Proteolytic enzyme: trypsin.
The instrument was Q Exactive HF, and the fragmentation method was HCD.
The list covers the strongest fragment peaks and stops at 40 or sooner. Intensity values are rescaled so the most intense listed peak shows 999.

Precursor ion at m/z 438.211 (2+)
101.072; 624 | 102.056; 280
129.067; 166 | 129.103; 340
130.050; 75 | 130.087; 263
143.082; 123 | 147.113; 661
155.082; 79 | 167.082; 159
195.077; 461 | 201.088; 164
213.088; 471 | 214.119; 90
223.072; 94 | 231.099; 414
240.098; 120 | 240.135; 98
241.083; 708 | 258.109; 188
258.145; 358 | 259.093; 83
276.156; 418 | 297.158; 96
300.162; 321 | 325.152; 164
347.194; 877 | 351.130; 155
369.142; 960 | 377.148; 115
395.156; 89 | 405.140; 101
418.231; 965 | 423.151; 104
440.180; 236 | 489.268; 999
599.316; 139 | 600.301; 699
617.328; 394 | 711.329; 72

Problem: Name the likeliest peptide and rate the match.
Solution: {"EEQAAAEK": "99%"}

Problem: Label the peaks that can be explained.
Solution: 101.072 imm Q | 102.056 a1 | 129.103 y1-18 | 130.087 y1-17 | 143.082 internal AA | 147.113 y1 | 201.088 internal AE | 214.119 internal AAA | 231.099 a2 | 240.098 internal EQ-18 | 241.083 b2-18 | 258.109 internal EQ | 258.145 y2-18 | 259.093 b2 | 276.156 y2 | 300.162 y6-18^2+ | 347.194 y3 | 369.142 b3-18 | 418.231 y4 | 440.180 b4-18 | 489.268 y5 | 599.316 y6-18 | 600.301 y6-17 | 617.328 y6